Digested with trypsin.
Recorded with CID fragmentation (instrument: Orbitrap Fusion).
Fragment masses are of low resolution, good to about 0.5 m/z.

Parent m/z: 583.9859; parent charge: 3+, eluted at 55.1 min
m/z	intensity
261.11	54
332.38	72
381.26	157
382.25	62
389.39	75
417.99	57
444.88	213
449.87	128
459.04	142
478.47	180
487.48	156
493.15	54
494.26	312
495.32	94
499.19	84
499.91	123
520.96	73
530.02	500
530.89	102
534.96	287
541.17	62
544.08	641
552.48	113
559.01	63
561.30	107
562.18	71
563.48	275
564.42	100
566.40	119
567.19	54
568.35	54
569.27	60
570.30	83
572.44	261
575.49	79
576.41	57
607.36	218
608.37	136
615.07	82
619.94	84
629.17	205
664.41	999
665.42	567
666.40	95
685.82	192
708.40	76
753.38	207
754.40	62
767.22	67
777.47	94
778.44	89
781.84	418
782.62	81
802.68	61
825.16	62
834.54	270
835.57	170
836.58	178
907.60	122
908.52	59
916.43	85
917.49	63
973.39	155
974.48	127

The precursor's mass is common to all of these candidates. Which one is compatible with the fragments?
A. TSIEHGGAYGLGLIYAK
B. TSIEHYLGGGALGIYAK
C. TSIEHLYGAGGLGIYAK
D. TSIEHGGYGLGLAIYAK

A
Tally of matched b and y ions: 26 for A, 12 for B, 15 for C and 11 for D.

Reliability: very strong, 99%
Peak annotations:
y3 381.26
y7(2+) 389.39
y8(2+) 417.99
b9-H2O(2+) 449.87
b9(2+) 459.04
b10-H2O(2+) 478.47
b10(2+) 487.48
y4 494.26
y4 iso1 495.32
y9(2+) 499.19
y10(2+) or b11-H2O(2+) 534.96
b11(2+) 544.08
y11(2+) or b12-H2O(2+) 563.48
b5 568.35
b12(2+) 572.44
y5 607.36
b13-H2O(2+) 619.94
b13(2+) 629.17
y6 664.41
y6 iso1 665.42
b14(2+) 685.82
b8 753.38
b8 iso1 754.40
y7 777.47
y15(2+) 781.84
b16(2+) 802.68
y16(2+) 825.16
y8 834.54
y8 iso1 835.57
b9 916.43
b9 iso1 917.49
b10 973.39